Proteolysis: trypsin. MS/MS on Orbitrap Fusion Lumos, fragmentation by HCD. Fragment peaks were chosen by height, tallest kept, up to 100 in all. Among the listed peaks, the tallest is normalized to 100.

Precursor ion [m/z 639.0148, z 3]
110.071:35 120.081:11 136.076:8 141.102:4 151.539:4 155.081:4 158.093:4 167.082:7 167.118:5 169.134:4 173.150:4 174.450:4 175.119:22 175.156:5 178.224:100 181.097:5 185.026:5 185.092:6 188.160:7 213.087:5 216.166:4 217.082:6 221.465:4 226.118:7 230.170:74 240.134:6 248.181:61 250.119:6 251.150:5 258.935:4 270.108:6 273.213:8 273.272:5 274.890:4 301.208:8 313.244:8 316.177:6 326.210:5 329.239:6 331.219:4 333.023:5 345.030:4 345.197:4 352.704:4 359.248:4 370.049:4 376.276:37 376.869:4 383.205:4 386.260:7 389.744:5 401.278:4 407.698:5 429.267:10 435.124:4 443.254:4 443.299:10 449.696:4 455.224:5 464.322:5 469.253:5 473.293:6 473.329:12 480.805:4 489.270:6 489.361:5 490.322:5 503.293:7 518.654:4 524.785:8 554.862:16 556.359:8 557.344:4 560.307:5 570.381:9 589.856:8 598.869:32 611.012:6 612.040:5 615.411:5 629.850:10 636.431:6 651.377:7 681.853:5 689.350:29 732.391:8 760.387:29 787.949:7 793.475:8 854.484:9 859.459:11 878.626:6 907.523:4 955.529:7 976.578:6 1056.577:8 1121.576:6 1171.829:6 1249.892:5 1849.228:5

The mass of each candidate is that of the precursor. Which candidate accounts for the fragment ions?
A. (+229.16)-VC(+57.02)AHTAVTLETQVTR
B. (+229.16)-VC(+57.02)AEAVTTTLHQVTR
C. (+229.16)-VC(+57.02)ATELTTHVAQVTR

Choose B, (+229.16)-VC(+57.02)AEAVTTTLHQVTR. Counting the matched b and y ions gives 5 for A, 11 for B and 5 for C.

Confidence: near certain, 99%
Fragment ions:
- imm H, 110.071
- y1-NH3, 158.093
- y1, 175.119
- intact tag, 230.170
- b1, 329.239
- b2, 489.270
- y4, 503.293
- b3, 560.307
- b4, 689.350
- a5, 732.391
- b5, 760.387
- y7, 854.484
- b6, 859.459
- y8, 955.529
- y9, 1056.577